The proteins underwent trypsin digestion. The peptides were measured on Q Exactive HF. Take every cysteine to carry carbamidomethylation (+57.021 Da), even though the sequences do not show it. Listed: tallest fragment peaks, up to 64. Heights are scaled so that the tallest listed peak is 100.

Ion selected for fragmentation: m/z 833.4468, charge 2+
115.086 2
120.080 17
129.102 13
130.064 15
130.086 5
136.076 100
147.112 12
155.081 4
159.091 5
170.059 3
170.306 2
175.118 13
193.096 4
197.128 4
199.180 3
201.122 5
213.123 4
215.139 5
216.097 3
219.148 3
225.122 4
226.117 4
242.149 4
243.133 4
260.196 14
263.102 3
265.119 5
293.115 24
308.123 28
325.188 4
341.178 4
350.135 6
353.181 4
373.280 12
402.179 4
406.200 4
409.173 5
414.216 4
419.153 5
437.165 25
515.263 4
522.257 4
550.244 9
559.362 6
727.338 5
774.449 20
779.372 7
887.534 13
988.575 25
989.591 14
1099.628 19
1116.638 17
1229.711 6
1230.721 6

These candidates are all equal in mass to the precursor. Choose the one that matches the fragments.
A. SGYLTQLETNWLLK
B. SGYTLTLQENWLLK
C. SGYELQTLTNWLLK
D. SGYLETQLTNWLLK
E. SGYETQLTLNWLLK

Choice C, SGYELQTLTNWLLK. Matched b and y ions per candidate: 7 for A, 7 for B, 12 for C, 10 for D and 9 for E.

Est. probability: 0.99
Ion assignments:
mz,ion
136.08,Imm-Y
308.12,b3
437.17,b4
988.58,y8
293.12,internal YE
774.45,y6
1116.64,y9
260.20,y2
129.10,y1-H2O
887.53,y7
147.11,y1
373.28,y3
550.24,b5
559.36,y4
1230.72,y10 iso1
1229.71,y10
350.14,internal GYE
159.09,Imm-W
130.09,y1-NH3
409.17,a4
215.14,internal TL
419.15,b4-H2O
265.12,internal YE-CO
242.15,internal LQ
243.13,internal EL
402.18,internal TNW
225.12,internal EL-H2O
515.26,internal LTNW
197.13,internal TL-H2O
522.26,a5
216.10,internal TN